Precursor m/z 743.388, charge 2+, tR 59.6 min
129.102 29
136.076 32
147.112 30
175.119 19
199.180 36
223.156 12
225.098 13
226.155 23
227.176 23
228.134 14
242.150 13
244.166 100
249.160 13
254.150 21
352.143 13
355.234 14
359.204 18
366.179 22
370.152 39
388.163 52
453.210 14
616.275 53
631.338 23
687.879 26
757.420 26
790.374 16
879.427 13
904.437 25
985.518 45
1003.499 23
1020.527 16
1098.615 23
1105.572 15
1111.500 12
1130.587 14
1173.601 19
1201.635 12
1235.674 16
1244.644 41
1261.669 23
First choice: YSHLDIAGGAGSLPK
Estimated confidence: near certain
Could also be: none in contention
PTMs: none; Chemical formula: C66H104N18O21; Explained intensity: 49%; Bonds covered: 6 of 14; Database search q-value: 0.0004; Source protein: Cytosol aminopeptidase domain-containing protein (g.35116, A0A1B6EW45); Neutral mass: 1484.761 Da; Residues whose order the peaks leave open: Y1-S2, L4-D5, A7-L13
Ions assigned: {"y2": 244.17, "b5": 616.28, "b3": 388.16, "b3-H2O": 370.15, "immonium Y": 136.08, "y1": 147.11, "y1-H2O": 129.10, "y9": 757.42, "y12": 1098.62, "y2-H2O": 226.16, "int(HLD)": 366.18, "y13": 1235.67, "int(SHLD)": 453.21, "int(SH)": 225.10, "int(IAG)": 242.15}

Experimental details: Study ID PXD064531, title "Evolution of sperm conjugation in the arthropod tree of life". The sample: organism: Cuerna striata; material: spermatostyles (pooled from several males); extract: SDS-PAGE gel slice, in-gel tryptic digest; fraction: gel slice 3. The protease used was trypsin. Instrument = Orbitrap Fusion Lumos.